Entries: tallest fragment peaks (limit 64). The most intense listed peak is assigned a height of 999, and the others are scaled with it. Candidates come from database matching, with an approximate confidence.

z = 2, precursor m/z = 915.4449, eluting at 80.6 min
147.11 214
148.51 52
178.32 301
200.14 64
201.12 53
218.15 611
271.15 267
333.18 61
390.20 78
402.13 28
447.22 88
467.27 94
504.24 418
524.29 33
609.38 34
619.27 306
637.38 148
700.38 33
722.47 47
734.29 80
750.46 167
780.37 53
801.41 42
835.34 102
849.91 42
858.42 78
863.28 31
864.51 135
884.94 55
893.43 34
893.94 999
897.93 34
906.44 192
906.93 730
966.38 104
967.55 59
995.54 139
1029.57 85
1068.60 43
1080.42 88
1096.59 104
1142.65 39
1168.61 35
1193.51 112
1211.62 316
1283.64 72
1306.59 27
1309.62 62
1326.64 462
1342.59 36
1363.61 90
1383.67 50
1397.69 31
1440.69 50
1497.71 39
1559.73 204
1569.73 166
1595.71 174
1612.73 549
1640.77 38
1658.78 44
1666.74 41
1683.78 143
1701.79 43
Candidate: (carb)-ARPVGILNMTDDGGGDAK (80%)
Neutral mass: 1828.875 Da
Annotation:
906.93: parent-NH3²⁺
218.15: y2
1612.73: b16
1326.64: b12
504.24: y6
1211.62: b11
619.27: y7
271.15: b2
147.11: y1
1559.73: y16
906.44: parent-H2O²⁺
1595.71: b16-NH3
750.46: b7
637.38: b6
1683.78: b17
995.54: b9
864.51: b8
1193.51: y12
1096.59: b10
966.38: y10
835.34: y9
467.27: b4
1363.61: y14
1080.42: y11
447.22: y5
734.29: y8
390.20: y4
858.42: y17²⁺
200.14: y2-H2O
1309.62: b12-NH3
333.18: y3
967.55: a9
780.37: y16²⁺
201.12: y2-NH3
1440.69: b14
1383.67: b13
722.47: a7
1068.60: a10
849.91: y17-NH3²⁺
1666.74: b17-NH3
1497.71: b15
609.38: a6
524.29: b5
1306.59: y13

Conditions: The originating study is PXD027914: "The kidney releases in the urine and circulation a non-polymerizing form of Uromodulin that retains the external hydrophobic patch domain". Recorded for this sample: organism: Homo sapiens; method: Orbitrap Fusion Lumos, trypsin digest, EThcD. Digestion was done with trypsin. The fragments were produced by HCD.